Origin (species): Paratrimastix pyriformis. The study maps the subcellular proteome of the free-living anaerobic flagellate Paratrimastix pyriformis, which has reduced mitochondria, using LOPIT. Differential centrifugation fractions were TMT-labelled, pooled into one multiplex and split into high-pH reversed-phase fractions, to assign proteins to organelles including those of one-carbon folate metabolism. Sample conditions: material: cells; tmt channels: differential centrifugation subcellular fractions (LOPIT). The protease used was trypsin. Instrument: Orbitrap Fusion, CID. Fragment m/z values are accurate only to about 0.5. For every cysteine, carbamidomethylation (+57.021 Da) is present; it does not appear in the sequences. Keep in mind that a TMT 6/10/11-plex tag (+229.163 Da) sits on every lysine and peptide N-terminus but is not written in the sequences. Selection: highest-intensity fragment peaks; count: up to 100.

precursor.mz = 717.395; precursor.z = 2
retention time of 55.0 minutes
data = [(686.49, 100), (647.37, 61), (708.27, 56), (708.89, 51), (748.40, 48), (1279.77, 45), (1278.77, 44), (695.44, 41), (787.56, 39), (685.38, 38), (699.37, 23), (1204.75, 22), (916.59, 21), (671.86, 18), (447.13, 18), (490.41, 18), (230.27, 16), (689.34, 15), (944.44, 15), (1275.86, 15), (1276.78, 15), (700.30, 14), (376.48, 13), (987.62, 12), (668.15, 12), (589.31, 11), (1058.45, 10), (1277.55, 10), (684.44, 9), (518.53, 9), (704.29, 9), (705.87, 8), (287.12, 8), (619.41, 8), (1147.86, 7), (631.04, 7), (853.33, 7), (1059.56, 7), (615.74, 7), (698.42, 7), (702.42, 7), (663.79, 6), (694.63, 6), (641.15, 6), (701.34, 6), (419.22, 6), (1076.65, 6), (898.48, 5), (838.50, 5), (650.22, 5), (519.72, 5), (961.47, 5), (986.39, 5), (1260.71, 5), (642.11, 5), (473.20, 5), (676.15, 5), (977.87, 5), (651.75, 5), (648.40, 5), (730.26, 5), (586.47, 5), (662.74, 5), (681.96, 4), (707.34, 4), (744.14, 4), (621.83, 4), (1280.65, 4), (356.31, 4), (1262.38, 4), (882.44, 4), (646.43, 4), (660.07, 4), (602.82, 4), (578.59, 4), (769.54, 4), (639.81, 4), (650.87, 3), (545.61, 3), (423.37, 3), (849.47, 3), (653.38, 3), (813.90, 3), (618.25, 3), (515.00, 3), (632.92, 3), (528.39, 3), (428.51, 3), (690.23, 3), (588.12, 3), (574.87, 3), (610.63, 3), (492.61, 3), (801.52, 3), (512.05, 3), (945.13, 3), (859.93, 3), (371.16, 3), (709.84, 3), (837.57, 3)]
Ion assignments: y1 at 376.48; y2 at 490.41; y3 at 589.31; y4 at 686.49; y5 at 787.56; y6 at 916.59; y7 at 987.62; b1 at 287.12; b2 at 447.13; b4 at 647.37; b5 at 748.40; b7 at 944.44; b8 at 1058.45; y5-H2O at 769.54; y6-H2O at 898.48; a2 at 419.22; p-H2O²⁺ at 708.27; b4 isotope at 648.40; b8 isotope at 1059.56
Sequence: GCAETPVNK
Confidence: near certain, 99%
Modifications: only the fixed ones; Molecular formula: C55[13C]8H106N14[15N]2O19S; Share of listed intensity explained: 40%; Bond coverage: 8 of 8; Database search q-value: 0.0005; Taxon: Paratrimastix pyriformis; Neutral mass: 1432.775 Da